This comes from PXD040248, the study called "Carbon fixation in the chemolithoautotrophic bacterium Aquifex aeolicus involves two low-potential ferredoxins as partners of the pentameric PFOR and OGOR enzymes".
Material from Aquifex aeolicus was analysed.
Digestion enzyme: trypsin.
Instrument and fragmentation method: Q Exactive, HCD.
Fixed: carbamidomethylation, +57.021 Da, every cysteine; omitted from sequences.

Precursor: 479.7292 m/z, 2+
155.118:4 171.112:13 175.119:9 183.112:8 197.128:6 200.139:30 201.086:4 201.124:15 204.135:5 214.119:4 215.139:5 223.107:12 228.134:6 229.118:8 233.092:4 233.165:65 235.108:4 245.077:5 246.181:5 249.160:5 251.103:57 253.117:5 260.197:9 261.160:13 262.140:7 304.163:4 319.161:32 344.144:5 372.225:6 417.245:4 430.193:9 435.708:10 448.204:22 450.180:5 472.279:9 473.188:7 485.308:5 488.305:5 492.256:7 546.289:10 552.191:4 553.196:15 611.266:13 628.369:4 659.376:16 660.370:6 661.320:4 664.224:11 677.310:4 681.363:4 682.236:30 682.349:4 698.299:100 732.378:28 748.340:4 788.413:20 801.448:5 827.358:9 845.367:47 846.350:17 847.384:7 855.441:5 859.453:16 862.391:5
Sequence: LFSYEGDK - almost certain, 99%
Modified residues: none; Formula: C44H63N9O15; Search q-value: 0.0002; Protein: Dihydroorotate dehydrogenase B (NAD(+)), electron transfer subunit homolog (aq_1305, O67329); Location: 99-106; Taxon: Aquifex aeolicus; Measured neutral mass: 957.444 Da; Residues the ladder does not order: D7-K8
Identified fragments:
698.299: y_6
233.165: a_2
845.367: y_7
319.161: y_3
448.204: y_4
611.266: y_5
261.160: b_2
430.193: y_4-H2O
827.358: y_7-H2O
262.140: y_2